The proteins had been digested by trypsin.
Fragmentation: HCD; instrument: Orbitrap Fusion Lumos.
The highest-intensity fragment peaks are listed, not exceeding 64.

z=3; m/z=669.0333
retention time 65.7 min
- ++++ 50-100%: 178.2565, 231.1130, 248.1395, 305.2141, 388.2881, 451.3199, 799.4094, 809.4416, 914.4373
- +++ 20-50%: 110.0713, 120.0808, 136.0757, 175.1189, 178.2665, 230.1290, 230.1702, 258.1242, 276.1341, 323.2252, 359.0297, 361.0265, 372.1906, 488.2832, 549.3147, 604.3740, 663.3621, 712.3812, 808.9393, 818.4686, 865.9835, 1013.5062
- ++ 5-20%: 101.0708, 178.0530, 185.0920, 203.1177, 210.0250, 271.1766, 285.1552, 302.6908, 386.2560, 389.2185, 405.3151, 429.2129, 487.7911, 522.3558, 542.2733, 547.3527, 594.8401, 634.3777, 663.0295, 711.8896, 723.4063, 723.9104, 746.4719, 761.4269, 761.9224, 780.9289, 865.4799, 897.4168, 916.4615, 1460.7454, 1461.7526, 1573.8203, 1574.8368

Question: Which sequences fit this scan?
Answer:
* QFLGNK[+304.2071]VDSYGGFLR 99%

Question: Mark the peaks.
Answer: 101.07 a1, 120.08 immonium F, 136.08 immonium Y, 175.12 y1, 248.14 a2, 258.12 b2-H2O, 271.18 y2-NH3, 276.13 b2, 285.16 internal-LGN, 305.21 tag ion, 372.19 b3-NH3, 389.22 b3, 429.21 b4-NH3, 487.79 b6-H2O^2+, 488.28 b6-NH3^2+, 542.27 b5-H2O, 547.35 internal-NK[+304.2071], 549.31 y5, 594.84 b8-H2O^2+, 604.37 internal-GNK[+304.2071], 663.03 p-H2O^3+, 663.36 p-NH3^3+, 712.38 y6, 723.41 y10^2+, 723.91 y10^2+ 13C, 799.41 y7, 808.94 y12^2+, 809.44 y12^2+ 13C, 865.48 y13^2+, 897.42 y8-NH3, 914.44 y8, 1013.51 y9

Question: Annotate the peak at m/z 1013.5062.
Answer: The ion y9 accounts for m/z 1013.5062: the last 9 residues (VDSYGGFLR), charge 1+.

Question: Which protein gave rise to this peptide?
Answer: Basement membrane-specific heparan sulfate proteoglycan core protein (Hspg2, Q05793), residues 601 to 615.

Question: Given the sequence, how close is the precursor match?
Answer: Expected m/z 669.0324; deviation +1.4 ppm.